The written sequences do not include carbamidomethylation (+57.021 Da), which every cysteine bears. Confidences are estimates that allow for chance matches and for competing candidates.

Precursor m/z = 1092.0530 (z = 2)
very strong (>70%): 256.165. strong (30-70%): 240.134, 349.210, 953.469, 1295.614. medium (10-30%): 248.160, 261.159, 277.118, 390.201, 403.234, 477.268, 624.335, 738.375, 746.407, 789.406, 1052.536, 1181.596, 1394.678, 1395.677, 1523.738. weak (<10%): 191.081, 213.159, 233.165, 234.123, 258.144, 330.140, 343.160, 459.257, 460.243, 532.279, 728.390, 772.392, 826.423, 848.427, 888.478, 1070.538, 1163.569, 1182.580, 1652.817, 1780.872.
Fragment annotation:
LF-CO internal 233.165
EK-H2O internal 240.134
y2 248.160
b2 256.165
EK internal 258.144
LF internal 261.159
FE internal 277.118
SQN internal 330.140
EVN internal 343.160
y3 349.210
LFE internal 390.201
b3 403.234
y4-H2O 459.257
y4-NH3 460.243
y4 477.268
b4 532.279
y5 624.335
y6 738.375
b6-NH3 772.392
b6 789.406
y14 2+ 826.423
y7-H2O 848.427
b7 888.478
y8 953.469
y9 1052.536
y10-H2O 1163.569
y10 1181.596
y11 1295.614
y12 1394.678
y12 isotope 1395.677
y13 1523.738
y15 1780.872
Peptide: [Carbamyl]-VLFEKEVNEVSQNFQTTK
Posterior probability: 0.99
Elemental formula: C96H151N25O33 | Precursor mass error: +0.4 ppm | Matched intensity: 90% | Cleavages seen: 14 of 17 | Protein: Protein Niban 1 (NIBAN1, Q9BZQ8) | Residues: 367-384 | Protein's organism: Homo sapiens

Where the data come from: Organism(s): Homo sapiens. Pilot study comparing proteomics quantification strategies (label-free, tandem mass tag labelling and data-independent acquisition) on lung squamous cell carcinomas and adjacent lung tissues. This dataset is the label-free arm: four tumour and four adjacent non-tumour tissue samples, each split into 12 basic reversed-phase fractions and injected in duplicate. Experimental condition: material: lung tissue; clinical group: lung squamous cell carcinoma tumor; method: label-free LC-MS/MS, Q Exactive, basic reversed-phase fractionation; fraction: bRPLC fraction 06. The peptides come from proteins digested with trypsin. Fragmented by HCD.